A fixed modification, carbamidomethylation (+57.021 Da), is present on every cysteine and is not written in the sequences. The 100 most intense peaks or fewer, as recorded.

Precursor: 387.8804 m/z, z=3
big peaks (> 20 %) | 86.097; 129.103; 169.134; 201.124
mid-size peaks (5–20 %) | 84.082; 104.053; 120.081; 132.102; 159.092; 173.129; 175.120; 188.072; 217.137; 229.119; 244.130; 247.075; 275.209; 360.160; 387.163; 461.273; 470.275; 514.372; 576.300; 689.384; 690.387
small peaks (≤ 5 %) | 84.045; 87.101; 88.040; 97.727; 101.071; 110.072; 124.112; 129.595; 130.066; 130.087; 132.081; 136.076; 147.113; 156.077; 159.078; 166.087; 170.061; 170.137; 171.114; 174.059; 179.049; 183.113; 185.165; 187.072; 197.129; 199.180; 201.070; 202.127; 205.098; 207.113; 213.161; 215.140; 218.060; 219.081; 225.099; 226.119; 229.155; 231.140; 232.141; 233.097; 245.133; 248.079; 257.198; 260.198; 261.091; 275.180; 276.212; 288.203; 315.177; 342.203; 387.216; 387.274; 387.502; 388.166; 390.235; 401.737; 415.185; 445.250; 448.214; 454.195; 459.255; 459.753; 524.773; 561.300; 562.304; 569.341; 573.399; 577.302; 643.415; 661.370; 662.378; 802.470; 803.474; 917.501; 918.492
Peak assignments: immonium L/I (86.097), internal DL-CO (201.124), y1-H2O (129.103), immonium M (104.053), a2 (217.137), y5 (576.300), y6 (689.384), b3 (360.160), y2 (275.209), internal DL (229.119), internal MD (247.075), immonium K-NH3 (84.082), y4 (461.273), internal DK (244.130), y6 13C (690.387), y8 (917.501), y1 (147.113), immonium L/I 13C (87.101), y7 (802.470), y5 13C (577.302), immonium D (88.040), y1-NH3 (130.087), internal MD-CO (219.081), internal DLL (342.203), y3 (390.235), y4²⁺ (231.140), internal DL-CO 13C (202.127), y9²⁺ (524.773), y2-NH3²⁺ (129.595), internal LDAD (415.185), y8²⁺ (459.255), y2-H2O (257.198), y2 13C (276.212), internal DA-CO (159.078), y7 13C (803.474), y7²⁺ (401.737), internal MD 13C (248.079), internal DA (187.072), y8²⁺ 13C (459.753)
Best candidate: LMDLLDADKK 0.99
Chemical formula: C50H88N12O17S
Theoretical neutral mass: 1160.6111 Da
Mass error: +7.1 ppm
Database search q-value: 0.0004
From protein: EF-hand domain-containing protein (NEMVEDRAFT_v1g236565, A7RRJ5)
Position in protein: 137-146
Organism: Nematostella vectensis
Specificity: one end was not made by the enzyme
Residues whose order the peaks leave open: none

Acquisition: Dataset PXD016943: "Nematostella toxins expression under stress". Sample from Nematostella vectensis. Conditions of this sample: material: whole polyps (3 females pooled); strain: North Carolina population; treatment: control (20 °C, normal conditions). The digesting enzyme was trypsin. Instrument = Q Exactive; fragmentation = HCD.